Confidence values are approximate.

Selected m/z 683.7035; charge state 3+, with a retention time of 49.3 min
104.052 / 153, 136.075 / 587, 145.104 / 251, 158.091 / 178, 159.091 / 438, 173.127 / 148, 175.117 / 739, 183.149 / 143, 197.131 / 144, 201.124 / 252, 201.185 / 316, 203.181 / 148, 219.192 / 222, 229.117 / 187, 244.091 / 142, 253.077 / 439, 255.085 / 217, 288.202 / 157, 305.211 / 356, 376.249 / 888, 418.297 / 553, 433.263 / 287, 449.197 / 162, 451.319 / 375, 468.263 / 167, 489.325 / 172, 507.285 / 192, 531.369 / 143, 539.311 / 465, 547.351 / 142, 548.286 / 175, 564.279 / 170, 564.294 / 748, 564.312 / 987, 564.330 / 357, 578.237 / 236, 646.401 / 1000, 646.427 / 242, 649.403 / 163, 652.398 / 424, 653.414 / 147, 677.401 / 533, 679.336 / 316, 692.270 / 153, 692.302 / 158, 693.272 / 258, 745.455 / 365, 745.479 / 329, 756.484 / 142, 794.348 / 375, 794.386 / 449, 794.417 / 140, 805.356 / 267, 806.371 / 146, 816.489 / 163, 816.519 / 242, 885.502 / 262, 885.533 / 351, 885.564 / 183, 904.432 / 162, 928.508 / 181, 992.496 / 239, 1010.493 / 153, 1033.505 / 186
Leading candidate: (+304.21)-ILDVASLEVLNEC(+57.02)NR
ID confidence: 0.99
PTMs: an iTRAQ 8-plex tag on the N-terminus and carbamidomethylation on C13 | Chemical formula: C80[13C]7H149N24[15N]O29S | Calculated monoisotopic mass: 2048.0879 Da | Explained intensity: 25% | Bond coverage: 10 of 14 | Source protein: TOG domain-containing protein (GCN1, A0ABI7ZU50) | Position in protein: 2679-2693 | Neutral mass: 2048.089 Da
Explained peaks:
175.12: y1
449.20: y3
578.24: y4
692.27: y5
805.36: y6
904.43: y7
418.30: b1
646.40: b3
745.48: b4
816.52: b5
158.09: y1-NH3
885.53: b6-H2O
305.21: intact tag

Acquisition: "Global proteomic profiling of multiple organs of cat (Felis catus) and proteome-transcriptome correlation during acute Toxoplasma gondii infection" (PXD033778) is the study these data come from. The sample originates from Felis catus. The sample: time: 7 days post-infection. Proteolysis was carried out with trypsin. MS/MS acquired on TripleTOF 5600.